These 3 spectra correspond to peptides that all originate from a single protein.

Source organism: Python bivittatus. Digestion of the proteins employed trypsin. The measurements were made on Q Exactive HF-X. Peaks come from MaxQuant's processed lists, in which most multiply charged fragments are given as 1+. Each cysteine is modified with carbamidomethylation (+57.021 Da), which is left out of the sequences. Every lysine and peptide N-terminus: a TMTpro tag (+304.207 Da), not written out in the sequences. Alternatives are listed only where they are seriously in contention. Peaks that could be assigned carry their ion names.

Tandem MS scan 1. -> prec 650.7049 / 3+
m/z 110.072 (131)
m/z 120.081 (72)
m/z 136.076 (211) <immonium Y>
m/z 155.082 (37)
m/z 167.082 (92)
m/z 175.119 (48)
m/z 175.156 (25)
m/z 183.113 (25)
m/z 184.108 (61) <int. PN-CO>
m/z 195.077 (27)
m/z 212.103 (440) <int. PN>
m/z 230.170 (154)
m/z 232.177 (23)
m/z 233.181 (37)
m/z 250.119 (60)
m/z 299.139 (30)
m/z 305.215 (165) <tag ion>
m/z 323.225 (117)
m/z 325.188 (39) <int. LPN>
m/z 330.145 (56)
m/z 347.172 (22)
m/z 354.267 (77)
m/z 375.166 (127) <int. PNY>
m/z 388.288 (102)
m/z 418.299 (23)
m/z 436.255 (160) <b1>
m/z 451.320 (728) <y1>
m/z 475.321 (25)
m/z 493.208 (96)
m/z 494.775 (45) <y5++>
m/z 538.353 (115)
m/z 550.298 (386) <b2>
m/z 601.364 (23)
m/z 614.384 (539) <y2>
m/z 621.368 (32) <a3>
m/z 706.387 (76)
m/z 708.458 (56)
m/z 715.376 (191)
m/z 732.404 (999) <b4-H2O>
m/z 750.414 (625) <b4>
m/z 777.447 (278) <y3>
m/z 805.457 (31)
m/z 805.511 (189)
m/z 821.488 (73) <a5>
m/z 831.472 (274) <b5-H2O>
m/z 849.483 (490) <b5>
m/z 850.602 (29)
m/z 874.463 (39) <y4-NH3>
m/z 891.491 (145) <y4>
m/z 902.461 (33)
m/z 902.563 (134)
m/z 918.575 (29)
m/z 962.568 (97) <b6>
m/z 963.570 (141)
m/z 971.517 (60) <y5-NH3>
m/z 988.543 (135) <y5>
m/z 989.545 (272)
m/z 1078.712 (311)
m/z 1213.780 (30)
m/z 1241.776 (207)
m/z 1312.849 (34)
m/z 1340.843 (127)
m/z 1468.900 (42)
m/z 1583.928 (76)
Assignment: MNVTVLPNYYK - 0.99

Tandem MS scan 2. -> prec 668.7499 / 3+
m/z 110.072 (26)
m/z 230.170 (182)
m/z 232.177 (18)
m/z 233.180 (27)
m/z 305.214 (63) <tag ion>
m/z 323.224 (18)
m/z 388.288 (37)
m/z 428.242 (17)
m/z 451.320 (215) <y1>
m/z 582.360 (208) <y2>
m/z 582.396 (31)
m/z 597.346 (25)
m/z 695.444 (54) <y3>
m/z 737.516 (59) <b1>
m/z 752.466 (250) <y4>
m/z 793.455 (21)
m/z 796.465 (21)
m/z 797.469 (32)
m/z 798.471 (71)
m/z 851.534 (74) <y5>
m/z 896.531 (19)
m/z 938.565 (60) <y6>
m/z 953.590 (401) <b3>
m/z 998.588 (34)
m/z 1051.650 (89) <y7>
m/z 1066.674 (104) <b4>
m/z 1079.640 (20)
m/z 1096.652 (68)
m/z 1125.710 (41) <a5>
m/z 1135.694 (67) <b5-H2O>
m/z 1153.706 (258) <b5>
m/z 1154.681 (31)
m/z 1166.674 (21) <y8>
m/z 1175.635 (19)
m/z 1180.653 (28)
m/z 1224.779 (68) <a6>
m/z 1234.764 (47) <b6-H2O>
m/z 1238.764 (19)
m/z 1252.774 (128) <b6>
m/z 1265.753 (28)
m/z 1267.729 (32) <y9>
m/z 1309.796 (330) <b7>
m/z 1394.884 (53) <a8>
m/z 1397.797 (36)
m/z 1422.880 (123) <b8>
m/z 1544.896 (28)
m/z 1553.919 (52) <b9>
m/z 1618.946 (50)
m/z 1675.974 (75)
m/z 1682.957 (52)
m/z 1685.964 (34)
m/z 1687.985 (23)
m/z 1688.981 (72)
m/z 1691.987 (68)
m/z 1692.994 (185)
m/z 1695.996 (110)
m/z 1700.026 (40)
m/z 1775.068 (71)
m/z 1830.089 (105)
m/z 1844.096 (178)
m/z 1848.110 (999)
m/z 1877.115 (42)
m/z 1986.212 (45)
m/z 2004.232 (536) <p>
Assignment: KTDLSVGIMK - 0.99

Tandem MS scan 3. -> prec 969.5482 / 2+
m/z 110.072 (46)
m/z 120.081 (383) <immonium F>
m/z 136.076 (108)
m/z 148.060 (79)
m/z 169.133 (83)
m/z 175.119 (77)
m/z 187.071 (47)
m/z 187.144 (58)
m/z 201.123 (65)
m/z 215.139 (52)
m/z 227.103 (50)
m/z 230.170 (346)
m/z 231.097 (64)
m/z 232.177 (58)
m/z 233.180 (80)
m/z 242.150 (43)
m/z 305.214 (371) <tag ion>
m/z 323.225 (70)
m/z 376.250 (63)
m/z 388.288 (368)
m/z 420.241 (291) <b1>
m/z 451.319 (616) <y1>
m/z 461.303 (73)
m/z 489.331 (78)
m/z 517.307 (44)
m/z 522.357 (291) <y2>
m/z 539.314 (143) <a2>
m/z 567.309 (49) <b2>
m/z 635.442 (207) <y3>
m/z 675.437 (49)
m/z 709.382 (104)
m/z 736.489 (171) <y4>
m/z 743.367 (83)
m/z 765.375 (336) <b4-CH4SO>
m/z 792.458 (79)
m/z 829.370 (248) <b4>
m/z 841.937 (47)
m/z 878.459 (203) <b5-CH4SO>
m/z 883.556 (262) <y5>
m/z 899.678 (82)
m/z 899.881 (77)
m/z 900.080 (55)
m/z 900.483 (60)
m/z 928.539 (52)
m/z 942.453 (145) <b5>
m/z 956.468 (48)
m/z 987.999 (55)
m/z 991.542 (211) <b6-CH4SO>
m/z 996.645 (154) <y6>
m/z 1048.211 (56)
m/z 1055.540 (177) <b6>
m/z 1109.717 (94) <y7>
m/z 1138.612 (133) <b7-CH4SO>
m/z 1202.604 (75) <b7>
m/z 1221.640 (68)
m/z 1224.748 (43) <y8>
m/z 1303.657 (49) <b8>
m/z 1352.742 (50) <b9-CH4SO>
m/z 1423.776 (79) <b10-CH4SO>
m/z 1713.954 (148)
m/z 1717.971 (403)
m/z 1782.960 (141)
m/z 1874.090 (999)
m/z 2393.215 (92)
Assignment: DFM(ox)DIIFTLAK - 0.99

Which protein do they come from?
Leucine-rich PPR motif-containing protein, mitochondrial (LRPPRC, A0A9F2NB06).

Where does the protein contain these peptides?
DFMDIIFTLAK (301-311), KTDLSVGIMK (419-428), MNVTVLPNYYK (612-622).

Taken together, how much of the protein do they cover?
Sequence coverage: 32/1377 residues, 2%.